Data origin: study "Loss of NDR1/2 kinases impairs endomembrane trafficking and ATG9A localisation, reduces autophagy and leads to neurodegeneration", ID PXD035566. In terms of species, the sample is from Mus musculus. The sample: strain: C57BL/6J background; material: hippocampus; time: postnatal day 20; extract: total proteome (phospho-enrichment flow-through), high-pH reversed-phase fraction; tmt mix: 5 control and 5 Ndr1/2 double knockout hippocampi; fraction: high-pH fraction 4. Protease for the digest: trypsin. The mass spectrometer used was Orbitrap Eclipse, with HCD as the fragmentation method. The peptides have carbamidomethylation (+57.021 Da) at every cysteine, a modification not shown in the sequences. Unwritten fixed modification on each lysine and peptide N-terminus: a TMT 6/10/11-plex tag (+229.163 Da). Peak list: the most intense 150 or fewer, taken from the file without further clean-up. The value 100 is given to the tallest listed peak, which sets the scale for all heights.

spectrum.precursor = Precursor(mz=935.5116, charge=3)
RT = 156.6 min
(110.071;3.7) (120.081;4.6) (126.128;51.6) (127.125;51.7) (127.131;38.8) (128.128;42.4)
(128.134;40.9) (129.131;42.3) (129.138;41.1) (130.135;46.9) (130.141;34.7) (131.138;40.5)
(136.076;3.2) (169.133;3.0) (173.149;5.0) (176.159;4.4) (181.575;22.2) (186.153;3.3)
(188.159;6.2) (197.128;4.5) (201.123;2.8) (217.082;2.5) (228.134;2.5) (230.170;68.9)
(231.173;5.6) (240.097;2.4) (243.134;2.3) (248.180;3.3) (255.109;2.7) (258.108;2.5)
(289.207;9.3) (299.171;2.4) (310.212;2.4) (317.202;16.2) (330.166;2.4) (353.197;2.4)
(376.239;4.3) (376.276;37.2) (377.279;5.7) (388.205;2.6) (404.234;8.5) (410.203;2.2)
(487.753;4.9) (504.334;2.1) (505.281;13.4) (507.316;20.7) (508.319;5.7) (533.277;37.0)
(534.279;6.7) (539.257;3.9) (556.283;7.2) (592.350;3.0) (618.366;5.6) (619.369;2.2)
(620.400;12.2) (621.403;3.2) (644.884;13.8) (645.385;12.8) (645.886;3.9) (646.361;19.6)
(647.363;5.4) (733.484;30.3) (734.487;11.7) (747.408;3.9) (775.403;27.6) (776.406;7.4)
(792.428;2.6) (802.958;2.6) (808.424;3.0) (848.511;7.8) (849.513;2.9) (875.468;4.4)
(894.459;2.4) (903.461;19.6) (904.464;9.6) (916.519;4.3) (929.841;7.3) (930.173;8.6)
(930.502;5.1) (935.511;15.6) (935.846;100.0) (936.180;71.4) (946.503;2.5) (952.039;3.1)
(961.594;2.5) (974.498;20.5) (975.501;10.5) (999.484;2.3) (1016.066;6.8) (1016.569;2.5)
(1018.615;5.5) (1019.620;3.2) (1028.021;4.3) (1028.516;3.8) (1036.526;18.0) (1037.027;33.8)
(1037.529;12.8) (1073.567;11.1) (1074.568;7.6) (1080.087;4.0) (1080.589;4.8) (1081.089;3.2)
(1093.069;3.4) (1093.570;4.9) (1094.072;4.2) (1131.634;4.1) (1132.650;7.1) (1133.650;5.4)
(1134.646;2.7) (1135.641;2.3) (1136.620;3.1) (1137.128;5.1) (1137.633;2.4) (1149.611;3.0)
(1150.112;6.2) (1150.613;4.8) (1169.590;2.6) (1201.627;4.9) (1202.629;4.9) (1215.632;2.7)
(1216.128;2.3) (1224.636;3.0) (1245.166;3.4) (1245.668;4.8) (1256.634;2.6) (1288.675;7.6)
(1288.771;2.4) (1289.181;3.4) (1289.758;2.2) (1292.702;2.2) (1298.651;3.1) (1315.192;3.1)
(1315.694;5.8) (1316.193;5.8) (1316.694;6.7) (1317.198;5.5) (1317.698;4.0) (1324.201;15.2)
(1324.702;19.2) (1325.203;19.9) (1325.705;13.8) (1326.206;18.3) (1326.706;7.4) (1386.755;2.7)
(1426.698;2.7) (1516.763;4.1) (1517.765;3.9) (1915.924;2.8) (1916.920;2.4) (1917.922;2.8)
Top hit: SSEIEQAVQSLDRNGIDLLMK - 99%
Modified residues: only the fixed ones | Molecular formula: C114[13C]8H208N30[15N]2O40S | Calculated mass: 2803.5155 Da | Bonds covered: 18 of 20 | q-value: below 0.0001 | Source protein: Actin-related protein 2/3 complex subunit 5-like protein (Arpc5l, Q9D898) | Location: 90-110 | Taxon: Mus musculus | Residues whose order the peaks leave open: S10-D12
Fragment matches:
reporter ion: 126.128
reporter ion: 127.125
reporter ion: 127.131
reporter ion: 128.128
reporter ion: 128.134
reporter ion: 129.131
reporter ion: 129.138
reporter ion: 130.135
reporter ion: 130.141
reporter ion: 131.138
int SL: 201.123
int SE: 217.082
int VQ: 228.134
cleaved tag: 230.170
cleaved tag M+1: 231.173
int EQ-H2O: 240.097
int EI: 243.134
int EQ: 258.108
a1: 289.207
int QAV: 299.171
b1: 317.202
int SEI: 330.166
a2: 376.239
y1: 376.276
y1 M+1: 377.279
b2: 404.234
a3: 505.281
y2: 507.316
y2 M+1: 508.319
b3: 533.277
b3 M+1: 534.279
a4: 618.366
a4 M+1: 619.369
y3: 620.400
y3 M+1: 621.403
y9(2+): 644.884
y9(2+) M+1: 645.385
y9(2+) M+2: 645.886
b4: 646.361
b4 M+1: 647.363
y4: 733.484
y4 M+1: 734.487
a5: 747.408
b5: 775.403
b5 M+1: 776.406
y5: 848.511
y5 M+1: 849.513
a6: 875.468
b6: 903.461
b6 M+1: 904.464
prec-NH3(3+): 929.841
prec-NH3(3+) M+1: 930.173
prec-NH3(3+) M+2: 930.502
prec(3+): 935.511
a7: 946.503
y6: 961.594
b7: 974.498
b7 M+1: 975.501
y7: 1018.615
y7 M+1: 1019.620
b17-NH3(2+): 1028.021
b17-NH3(2+) M+1: 1028.516
b17(2+): 1036.526
b17(2+) M+1: 1037.027
b17(2+) M+2: 1037.529
b8: 1073.567
b8 M+1: 1074.568
y17(2+): 1080.087
y17(2+) M+1: 1080.589
y17(2+) M+2: 1081.089
b18(2+): 1093.069
b18(2+) M+1: 1093.570
b18(2+) M+2: 1094.072
y8: 1132.650
y8 M+1: 1133.650
y8 M+2: 1134.646
y8 M+3: 1135.641
y18(2+): 1136.620
y18(2+) M+1: 1137.128
y18(2+) M+2: 1137.633
b19(2+): 1149.611
b19(2+) M+1: 1150.112
b19(2+) M+2: 1150.613
b9: 1201.627
b9 M+1: 1202.629
y9: 1288.771
y10-NH3: 1386.755
b12: 1516.763
b12 M+1: 1517.765